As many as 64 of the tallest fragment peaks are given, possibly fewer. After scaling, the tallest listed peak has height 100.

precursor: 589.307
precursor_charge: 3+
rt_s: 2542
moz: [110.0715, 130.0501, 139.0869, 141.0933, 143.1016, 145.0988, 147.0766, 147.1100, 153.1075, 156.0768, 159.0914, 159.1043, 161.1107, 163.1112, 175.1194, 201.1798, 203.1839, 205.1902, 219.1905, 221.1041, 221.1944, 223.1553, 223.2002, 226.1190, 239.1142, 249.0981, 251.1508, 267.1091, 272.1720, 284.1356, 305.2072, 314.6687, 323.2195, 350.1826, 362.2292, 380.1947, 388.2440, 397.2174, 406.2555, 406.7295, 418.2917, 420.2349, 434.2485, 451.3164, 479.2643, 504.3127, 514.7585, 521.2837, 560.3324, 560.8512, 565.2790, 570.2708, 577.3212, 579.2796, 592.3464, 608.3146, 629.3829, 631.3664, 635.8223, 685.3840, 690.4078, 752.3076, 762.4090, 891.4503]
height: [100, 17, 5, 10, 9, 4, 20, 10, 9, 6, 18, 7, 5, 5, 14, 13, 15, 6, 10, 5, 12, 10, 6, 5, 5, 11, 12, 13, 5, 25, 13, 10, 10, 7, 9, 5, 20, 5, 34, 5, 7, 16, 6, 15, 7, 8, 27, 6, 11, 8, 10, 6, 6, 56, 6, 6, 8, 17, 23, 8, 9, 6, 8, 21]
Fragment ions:
  110.0715 imm(H)
  579.2796 b(8) 2+
  406.2555 b(1)
  514.7585 b(7) 2+
  284.1356 y(2)
  635.8223 b(9) 2+
  891.4503 b(6)
  147.0766 y(1)
  631.3664 b(4)
  130.0501 y(1)-NH3
  267.1091 y(2)-NH3
  251.1508 internal LH
  560.3324 b(3)
  223.1553 internal LH-CO
  762.4090 b(5)
  479.2643 y(4)-NH3
  592.3464 y(5)-NH3
  570.2708 b(8)-H2O 2+
  226.1190 internal PGA
  397.2174 y(3)
  380.1947 y(3)-NH3
Proposed peptides: {"(itraq8)-TPGAMEHELVLHQ": 0.99}
Mods: an iTRAQ 8-plex tag on the N-terminus; Chemical formula: C70[13C]7H124N21[15N]O23S; Theoretical neutral mass: 1764.9136 Da; Bonds covered: 11 of 12; Observed mass: 1764.899 Da; Termini: one end was not made by the enzyme; Order not shown by the fragments: P2-G3

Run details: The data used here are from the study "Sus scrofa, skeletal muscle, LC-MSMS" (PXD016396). Taxonomy: Sus scrofa domesticus. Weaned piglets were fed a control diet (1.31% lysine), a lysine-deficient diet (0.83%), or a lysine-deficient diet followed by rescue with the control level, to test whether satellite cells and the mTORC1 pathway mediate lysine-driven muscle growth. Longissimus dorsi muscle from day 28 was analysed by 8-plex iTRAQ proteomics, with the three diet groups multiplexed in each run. Conditions of this sample: run type: fraction series; strain: Duroc x Landrace x Large White crossbred; material: longissimus dorsi skeletal muscle; multiplexed diets: control (1.31% lysine), lysine deficiency (0.83% lysine), lysine rescue, pooled reference; fraction: 10. Digest: trypsin. How were the spectra acquired? On Orbitrap Fusion, using HCD.